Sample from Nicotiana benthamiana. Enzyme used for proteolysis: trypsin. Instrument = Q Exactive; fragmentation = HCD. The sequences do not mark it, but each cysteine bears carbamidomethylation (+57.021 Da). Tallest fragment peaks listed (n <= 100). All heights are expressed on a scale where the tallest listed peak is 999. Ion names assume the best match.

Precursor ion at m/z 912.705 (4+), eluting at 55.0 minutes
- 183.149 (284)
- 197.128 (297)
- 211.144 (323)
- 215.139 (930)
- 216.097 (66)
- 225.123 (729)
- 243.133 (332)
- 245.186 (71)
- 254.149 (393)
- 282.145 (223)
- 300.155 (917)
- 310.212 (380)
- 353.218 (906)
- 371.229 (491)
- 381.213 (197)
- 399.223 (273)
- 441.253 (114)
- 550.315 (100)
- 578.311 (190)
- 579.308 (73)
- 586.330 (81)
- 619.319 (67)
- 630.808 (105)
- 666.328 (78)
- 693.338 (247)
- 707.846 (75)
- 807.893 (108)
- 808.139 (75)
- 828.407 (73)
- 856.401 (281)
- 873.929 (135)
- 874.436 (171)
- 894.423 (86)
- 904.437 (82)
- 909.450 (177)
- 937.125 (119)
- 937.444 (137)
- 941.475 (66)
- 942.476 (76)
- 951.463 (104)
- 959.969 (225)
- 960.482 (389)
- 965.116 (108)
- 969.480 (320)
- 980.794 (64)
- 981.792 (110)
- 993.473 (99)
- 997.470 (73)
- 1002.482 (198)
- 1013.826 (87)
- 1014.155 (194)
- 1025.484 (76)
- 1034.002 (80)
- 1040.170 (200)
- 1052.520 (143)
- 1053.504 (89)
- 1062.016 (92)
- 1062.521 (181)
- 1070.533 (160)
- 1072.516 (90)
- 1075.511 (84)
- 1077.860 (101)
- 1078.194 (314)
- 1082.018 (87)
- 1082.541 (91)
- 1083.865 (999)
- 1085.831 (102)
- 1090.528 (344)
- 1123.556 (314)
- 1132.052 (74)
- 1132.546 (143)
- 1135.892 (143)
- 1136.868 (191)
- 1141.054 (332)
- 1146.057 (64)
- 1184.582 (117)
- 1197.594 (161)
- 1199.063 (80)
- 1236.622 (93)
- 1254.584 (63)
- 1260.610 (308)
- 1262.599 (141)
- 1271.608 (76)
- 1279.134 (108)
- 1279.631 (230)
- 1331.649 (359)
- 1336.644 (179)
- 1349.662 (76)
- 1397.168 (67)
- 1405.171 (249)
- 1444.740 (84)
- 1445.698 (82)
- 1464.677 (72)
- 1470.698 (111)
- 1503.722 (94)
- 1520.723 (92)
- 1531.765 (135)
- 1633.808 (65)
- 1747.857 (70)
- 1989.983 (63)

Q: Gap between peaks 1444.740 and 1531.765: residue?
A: Gap: 87.025 | Match: serine (S) | Residue mass: 87.032

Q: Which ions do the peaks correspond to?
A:
245.186 y2
960.482 y8
1123.556 y9
1260.610 y10
630.808 y10++
1331.649 y11
666.328 y11++
1444.740 y12
1531.765 y13
873.929 y15++
909.450 y16++
959.969 y17++
1062.016 y19++
1090.528 y20++
1141.054 y21++
1197.594 y22++
1279.134 y23++
1336.644 y24++
1405.171 y25++
937.125 y25+++
1470.698 y26++
980.794 y26+++
1013.826 y27+++
1083.865 y29+++
1135.892 y31+++
243.133 b2
300.155 b3
399.223 b4
942.476 y8-H2O
1053.504 y19-NH3++
1082.018 y20-NH3++
1132.052 y21-H2O++
1132.546 y21-NH3++
225.123 b2-H2O
282.145 b3-H2O
381.213 b4-H2O
215.139 a2
371.229 a4
183.149 int PI-CO
197.128 int VP
211.144 int PI
216.097 int NT
254.149 int GVP
310.212 int VPI
441.253 int PIVM
578.311 int PIVMH
693.338 int PIVMHD
874.436 y15++ M+1
1014.155 y27+++ M+1
1062.521 y19++ M+1
1279.631 y23++ M+1

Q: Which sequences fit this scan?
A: ELGVPIVMHDYLTGGFTANTSLAHYCRDNGLLL (very high)

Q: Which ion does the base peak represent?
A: m/z 1083.865: y29+++, the last 29 residues (PIVMHDYLTGGFTANTSLAHYCRDNGLLL), charge 3+.